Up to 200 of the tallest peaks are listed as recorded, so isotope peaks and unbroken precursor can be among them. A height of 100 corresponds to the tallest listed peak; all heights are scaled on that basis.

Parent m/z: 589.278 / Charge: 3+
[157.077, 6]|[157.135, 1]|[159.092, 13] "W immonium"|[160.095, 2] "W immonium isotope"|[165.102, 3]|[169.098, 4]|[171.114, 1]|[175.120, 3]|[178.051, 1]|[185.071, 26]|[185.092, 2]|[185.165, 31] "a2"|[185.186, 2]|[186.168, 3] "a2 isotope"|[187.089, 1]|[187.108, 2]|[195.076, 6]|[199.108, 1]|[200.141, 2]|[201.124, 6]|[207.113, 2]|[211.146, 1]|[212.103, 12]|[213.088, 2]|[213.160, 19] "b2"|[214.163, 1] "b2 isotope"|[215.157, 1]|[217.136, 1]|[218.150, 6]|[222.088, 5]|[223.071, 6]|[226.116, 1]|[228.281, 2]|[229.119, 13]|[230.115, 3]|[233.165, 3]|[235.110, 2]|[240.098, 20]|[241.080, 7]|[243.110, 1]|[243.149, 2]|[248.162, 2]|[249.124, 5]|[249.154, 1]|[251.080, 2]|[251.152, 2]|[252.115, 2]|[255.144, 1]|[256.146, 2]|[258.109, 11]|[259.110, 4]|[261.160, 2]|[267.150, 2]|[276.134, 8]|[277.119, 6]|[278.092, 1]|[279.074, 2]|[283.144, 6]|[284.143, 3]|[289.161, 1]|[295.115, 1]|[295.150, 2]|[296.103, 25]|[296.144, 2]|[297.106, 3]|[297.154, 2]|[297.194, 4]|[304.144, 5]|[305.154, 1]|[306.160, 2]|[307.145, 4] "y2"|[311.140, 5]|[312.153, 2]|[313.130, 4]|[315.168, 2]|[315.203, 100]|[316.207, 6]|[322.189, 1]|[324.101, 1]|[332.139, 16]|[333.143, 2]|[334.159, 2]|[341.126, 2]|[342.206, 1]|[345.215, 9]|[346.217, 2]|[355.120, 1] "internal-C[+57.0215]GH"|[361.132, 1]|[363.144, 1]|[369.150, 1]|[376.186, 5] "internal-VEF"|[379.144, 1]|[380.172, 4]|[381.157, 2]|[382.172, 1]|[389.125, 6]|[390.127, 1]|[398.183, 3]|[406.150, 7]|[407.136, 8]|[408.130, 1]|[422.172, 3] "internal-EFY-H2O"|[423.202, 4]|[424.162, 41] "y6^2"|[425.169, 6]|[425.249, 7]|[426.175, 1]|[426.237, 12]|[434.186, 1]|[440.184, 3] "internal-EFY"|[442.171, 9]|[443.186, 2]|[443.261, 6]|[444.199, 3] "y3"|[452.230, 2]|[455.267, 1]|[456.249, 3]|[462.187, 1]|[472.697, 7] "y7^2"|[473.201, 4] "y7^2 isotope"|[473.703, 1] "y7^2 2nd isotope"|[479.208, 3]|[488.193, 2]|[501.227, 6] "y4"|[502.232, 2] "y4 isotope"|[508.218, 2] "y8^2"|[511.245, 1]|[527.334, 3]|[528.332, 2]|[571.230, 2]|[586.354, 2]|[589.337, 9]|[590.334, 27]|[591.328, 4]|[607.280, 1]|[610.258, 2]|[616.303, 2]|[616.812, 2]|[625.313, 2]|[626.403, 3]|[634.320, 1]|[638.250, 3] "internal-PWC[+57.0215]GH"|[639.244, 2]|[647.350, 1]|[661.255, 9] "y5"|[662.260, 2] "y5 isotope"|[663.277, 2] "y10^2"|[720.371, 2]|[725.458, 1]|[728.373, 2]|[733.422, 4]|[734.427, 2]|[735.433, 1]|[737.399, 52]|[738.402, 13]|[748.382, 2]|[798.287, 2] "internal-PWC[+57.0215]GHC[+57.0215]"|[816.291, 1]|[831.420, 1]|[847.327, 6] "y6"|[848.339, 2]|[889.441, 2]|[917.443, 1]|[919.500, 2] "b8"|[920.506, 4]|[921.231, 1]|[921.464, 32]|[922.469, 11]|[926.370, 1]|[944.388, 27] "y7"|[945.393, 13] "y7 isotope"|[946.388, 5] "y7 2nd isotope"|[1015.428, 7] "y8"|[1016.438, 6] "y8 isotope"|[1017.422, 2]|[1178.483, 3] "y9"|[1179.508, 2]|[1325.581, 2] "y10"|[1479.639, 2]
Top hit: VLVEFYAPWC[+57.0215]GHC[+57.0215]K [high]
Calculated mass: 1764.8116 Da
Measured neutral mass: 1764.812 Da
Order not fixed by the main ion series: V1-L2, V3-E4, C13-K14

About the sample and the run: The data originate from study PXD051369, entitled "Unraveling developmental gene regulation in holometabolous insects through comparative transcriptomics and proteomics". Origin (species): Bombyx mori. Sample details: material: whole animal; time: egg, freshly laid (white); stage: egg. Protease: trypsin. Acquired on Orbitrap Exploris 480 with HCD.